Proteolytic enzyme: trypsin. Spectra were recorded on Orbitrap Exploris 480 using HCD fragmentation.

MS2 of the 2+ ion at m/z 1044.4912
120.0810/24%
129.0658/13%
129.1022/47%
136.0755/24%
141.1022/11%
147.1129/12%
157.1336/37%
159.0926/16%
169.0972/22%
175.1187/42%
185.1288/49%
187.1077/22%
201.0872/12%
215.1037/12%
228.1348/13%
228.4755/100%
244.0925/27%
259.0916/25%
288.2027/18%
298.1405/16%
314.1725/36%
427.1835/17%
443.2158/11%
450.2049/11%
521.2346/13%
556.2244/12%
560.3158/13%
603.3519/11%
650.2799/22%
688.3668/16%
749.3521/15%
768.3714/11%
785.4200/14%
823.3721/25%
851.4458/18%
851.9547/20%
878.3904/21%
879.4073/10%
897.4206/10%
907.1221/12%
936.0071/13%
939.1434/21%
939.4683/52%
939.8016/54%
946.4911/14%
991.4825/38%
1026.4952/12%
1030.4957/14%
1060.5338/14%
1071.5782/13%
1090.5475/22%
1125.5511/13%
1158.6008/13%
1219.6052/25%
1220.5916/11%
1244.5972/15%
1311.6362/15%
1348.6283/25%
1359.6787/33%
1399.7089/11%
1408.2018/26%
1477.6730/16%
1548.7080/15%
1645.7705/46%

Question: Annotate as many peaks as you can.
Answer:
- 129.10: y1-H2O
- 147.11: y1
- 157.13: a2
- 185.13: b2
- 298.14: EPA internal
- 314.17: b3
- 427.18: EEPA internal
- 443.22: b4
- 450.20: y4
- 521.23: y5
- 556.22: PAEEE internal
- 650.28: y6
- 749.35: y7
- 823.37: y15^2
- 878.39: y8
- 879.41: y16-NH3^2
- 991.48: y9
- 1090.55: y10
- 1219.61: y11
- 1348.63: y12
- 1477.67: y13
- 1548.71: y14
- 1645.77: y15

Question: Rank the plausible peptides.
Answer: ALEEPAEEEVLEVEAACEK
Estimated confidence: near certain, 99%
Not ruled out: nothing close

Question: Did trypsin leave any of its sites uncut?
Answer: Missed cleavages: none.

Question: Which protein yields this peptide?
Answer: Zinc finger protein 710 (ZNF710, Q8N1W2), residues 75 to 93.

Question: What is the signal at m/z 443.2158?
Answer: The ion at m/z 443.2158 is b4, corresponding to the first 4 residues (ALEE), charge 1+.